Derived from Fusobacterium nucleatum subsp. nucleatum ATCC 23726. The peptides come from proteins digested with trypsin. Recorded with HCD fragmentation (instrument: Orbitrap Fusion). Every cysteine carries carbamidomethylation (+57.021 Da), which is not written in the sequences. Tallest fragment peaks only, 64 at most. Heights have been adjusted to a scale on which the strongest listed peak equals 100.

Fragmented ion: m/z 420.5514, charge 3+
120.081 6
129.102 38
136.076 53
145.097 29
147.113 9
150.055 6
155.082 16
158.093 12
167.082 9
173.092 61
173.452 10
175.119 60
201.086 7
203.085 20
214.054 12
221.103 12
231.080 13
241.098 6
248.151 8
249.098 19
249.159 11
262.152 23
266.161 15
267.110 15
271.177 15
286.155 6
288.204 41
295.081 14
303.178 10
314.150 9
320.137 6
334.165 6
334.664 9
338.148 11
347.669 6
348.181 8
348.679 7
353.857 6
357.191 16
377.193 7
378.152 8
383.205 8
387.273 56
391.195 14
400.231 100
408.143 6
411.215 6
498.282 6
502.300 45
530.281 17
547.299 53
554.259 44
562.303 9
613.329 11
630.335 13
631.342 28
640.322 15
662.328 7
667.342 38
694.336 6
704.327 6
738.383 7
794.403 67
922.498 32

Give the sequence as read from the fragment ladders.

With m/z 420.5514 and charge 3+, the precursor has a neutral mass of 1258.632 Da.

y series, C-terminal residue first, counted from water plus a proton (19.018):
y1 175.119: +156.101 = R
y2 288.204: +113.085 = L/I
y3 387.273: +99.069 = V
y4 502.300: +115.027 = D
y5 631.342: +129.042 = E
y6 794.403: +163.061 = Y
y7 922.498: +128.095 = K
Last y -> MH+ (whole peptide): 337.14 = a stretch of undetermined residues

Reading from the N-terminal end, the b series starts at a proton (1.007):
b2 201.086: +200.079 = a mass that would fit A + E
b3 338.148: +137.062 = H

Sequence with mass gaps: <gap 200.079>HKYEDVLR. Each L may be isoleucine.

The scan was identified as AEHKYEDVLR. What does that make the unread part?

AE weighs 200.080, for the gap of 200.079.
Peptide mass: 1258.631 Da (calculated).

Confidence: very strong, 99%
Assignments:
794.40,y6
173.09,a2
175.12,y1
387.27,y3
136.08,Y immonium
502.30,y4
288.20,y2
922.50,y7
631.34,y5
249.10,internal-EH-H2O
530.28,y8++
266.16,internal-HK
267.11,internal-EH
271.18,y2-NH3
158.09,y1-NH3
338.15,b3
613.33,y5-H2O
201.09,b2
408.14,internal-YED
320.14,b3-H2O
353.86,y8+++
Probably co-isolated: M(+15.99)M(+15.99)FPAGR/2 at m/z 421.19, with b2 295.08, y3 303.18, y4 400.23, y5 547.30, y6 694.34